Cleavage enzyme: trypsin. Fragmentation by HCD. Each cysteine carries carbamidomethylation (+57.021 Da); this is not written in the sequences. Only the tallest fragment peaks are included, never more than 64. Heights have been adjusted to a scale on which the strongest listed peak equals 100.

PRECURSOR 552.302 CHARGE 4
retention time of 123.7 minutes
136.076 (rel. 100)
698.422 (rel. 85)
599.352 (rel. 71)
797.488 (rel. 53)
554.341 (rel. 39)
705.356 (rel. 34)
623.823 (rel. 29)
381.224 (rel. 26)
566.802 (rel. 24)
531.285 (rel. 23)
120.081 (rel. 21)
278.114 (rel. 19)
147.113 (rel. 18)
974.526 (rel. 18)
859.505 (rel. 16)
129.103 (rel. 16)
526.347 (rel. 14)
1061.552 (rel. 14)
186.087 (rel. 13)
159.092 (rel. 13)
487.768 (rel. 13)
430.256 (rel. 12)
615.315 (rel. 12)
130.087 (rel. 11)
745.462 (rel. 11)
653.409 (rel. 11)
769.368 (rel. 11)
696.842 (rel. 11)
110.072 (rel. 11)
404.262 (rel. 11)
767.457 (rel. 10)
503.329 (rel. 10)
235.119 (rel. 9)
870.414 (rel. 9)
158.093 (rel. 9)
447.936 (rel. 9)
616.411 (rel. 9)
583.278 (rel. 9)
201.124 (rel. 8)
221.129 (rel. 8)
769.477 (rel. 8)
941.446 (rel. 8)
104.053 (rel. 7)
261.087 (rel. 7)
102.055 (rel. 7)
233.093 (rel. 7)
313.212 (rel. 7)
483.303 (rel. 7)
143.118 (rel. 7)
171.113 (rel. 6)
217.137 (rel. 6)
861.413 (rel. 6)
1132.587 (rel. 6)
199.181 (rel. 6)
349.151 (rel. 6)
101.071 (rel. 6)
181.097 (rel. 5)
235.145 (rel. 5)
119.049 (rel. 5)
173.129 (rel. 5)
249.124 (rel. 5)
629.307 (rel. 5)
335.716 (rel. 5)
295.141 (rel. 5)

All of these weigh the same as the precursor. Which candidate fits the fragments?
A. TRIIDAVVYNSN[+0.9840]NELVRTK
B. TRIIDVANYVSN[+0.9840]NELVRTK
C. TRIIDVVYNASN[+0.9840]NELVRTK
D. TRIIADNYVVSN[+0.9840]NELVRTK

C, peptide TRIIDVVYNASN[+0.9840]NELVRTK.

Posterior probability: 98%
Peak annotations:
| m/z | ion |
|---|---|
| 102.06 | imm(E) |
| 129.10 | y1-H2O |
| 130.09 | y1-NH3 |
| 136.08 | imm(Y) |
| 147.11 | y1 |
| 158.09 | internal-NA-CO |
| 186.09 | internal-NA |
| 278.11 | internal-YN |
| 349.15 | internal-YNA |
| 404.26 | y3 |
| 430.26 | y7^2 |
| 487.77 | y8^2 |
| 503.33 | y4 |
| 531.29 | y9^2 |
| 566.80 | y10^2 |
| 599.35 | b5 |
| 615.32 | y11-NH3^2 |
| 616.41 | y5 |
| 623.82 | y11^2 |
| 696.84 | y12-NH3^2 |
| 698.42 | b6 |
| 705.36 | y12^2 |
| 745.46 | y6 |
| 797.49 | b7 |
| 859.51 | y7 |
| 974.53 | y8 |
| 1061.55 | y9 |
| 1132.59 | y10 |
Another precursor seems to contribute: IRVNAVNPTVVMTSM[+15.9949]GQATWSDPHK, 5+, precursor 551.88. Ions: y3 381.22, b4 483.30, b5 554.34, b6 653.41, b7 767.46, y6 769.37, y7 870.41, y8 941.45